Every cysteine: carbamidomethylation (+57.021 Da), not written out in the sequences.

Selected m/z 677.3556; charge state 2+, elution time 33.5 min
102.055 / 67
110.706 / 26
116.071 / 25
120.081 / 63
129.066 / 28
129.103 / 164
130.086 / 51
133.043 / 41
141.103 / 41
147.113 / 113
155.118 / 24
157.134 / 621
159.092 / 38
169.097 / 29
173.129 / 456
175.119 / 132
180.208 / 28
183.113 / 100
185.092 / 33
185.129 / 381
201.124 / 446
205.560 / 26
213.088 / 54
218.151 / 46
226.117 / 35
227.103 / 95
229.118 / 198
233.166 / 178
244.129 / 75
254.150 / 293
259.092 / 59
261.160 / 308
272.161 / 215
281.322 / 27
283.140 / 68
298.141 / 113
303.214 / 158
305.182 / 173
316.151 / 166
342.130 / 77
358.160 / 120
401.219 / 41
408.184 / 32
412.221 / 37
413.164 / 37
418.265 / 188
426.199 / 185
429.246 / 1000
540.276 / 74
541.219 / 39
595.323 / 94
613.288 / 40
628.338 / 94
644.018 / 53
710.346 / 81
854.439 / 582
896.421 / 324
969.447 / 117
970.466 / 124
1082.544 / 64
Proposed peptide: ALSIDPEAQPANK
Chance of being right: 99%
Molecular formula: C58H96N16O21
Calculated monoisotopic mass: 1352.6936 Da
Precursor error: +2.3 ppm
Protein match: Lipoprotein (TPE_0281, S5ZJQ0)
Residues: 291-303
Measured neutral mass: 1352.697 Da
Assignments:
102.055 / 67 <Imm-E>
110.706 / 26 <none>
116.071 / 25 <none>
120.081 / 63 <none>
129.066 / 28 <none>
129.103 / 164 <y1-H2O>
130.086 / 51 <y1-NH3>
133.043 / 41 <none>
141.103 / 41 <int PA-CO>
147.113 / 113 <y1>
155.118 / 24 <none>
157.134 / 621 <a2>
159.092 / 38 <none>
169.097 / 29 <int PA>
173.129 / 456 <int LS-CO>
175.119 / 132 <none>
180.208 / 28 <none>
183.113 / 100 <int LS-H2O>
185.092 / 33 <int DP-CO>
185.129 / 381 <b2>
201.124 / 446 <int LS>
205.560 / 26 <none>
213.088 / 54 <int DP>
218.151 / 46 <none>
226.117 / 35 <int QP>
227.103 / 95 <int PE>
229.118 / 198 <int ID>
233.166 / 178 <none>
244.129 / 75 <y2-NH3>
254.150 / 293 <b3-H2O>
259.092 / 59 <none>
261.160 / 308 <y2>
272.161 / 215 <b3>
281.322 / 27 <none>
283.140 / 68 <int PAN>
298.141 / 113 <int PEA>
303.214 / 158 <none>
305.182 / 173 <none>
316.151 / 166 <int SID>
342.130 / 77 <int DPE>
358.160 / 120 <none>
401.219 / 41 <none>
408.184 / 32 <none>
412.221 / 37 <y4-NH3>
413.164 / 37 <none>
418.265 / 188 <none>
426.199 / 185 <int PEAQ>
429.246 / 1000 <y4>
540.276 / 74 <y5-NH3>
541.219 / 39 <none>
595.323 / 94 <none>
613.288 / 40 <none>
628.338 / 94 <y6>
644.018 / 53 <none>
710.346 / 81 <none>
854.439 / 582 <y8>
896.421 / 324 <none>
969.447 / 117 <none>
970.466 / 124 <none>
1082.544 / 64 <y10>

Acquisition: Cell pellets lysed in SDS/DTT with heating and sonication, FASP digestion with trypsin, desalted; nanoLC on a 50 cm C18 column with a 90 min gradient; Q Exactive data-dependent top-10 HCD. Recorded for this sample: organism: Treponema pedis; material: cell pellet. The proteins had been digested by trypsin. Data acquired on Q Exactive.